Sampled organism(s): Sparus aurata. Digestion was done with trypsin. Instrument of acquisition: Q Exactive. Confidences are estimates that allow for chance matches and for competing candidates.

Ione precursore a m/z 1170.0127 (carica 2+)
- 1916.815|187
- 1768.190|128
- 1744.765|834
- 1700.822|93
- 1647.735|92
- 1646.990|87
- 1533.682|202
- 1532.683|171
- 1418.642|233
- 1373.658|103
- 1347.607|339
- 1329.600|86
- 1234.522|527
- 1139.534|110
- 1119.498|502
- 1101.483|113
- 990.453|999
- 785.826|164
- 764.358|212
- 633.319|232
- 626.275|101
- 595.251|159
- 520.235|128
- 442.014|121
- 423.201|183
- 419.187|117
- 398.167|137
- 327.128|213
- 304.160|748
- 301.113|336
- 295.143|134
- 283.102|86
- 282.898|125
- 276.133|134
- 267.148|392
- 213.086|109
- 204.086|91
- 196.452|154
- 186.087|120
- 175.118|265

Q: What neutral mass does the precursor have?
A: Applying (m/z − 1.00728) × 2 yields 2338.011 Da.

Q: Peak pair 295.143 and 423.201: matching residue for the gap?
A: The difference is 128.058, which corresponds to glutamine (Q), residue mass 128.059.

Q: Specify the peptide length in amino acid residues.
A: A total of 20 residues.

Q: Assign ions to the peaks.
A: 175.118: y1, 304.160: y2, 419.187: y3, 520.235: y4, 633.319: y5, 764.358: y6, 990.453: y8, 1119.498: y9, 1234.522: y10, 1347.607: y11, 1418.642: y12, 1532.683: y13, 1744.765: y15, 1916.815: y17, 295.143: b2, 423.201: b3, 595.251: b5, 1101.483: y9-H2O, 1329.600: y11-H2O, 267.148: a2, 186.087: int QG, 213.086: int DP, 276.133: int FQ, 301.113: int QGD, 327.128: int PDN, 398.167: int QGDP, 626.275: int PDNALD, 1533.682: y13 M+1

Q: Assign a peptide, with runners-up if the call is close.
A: FFQGDPDNALDEPEMLTDER [99%]

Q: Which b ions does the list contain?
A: b2, b3 and b5.

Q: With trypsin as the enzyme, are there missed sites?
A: None present.

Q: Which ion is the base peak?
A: m/z 990.453: y8, the last 8 residues (PEMLTDER), charge 1+.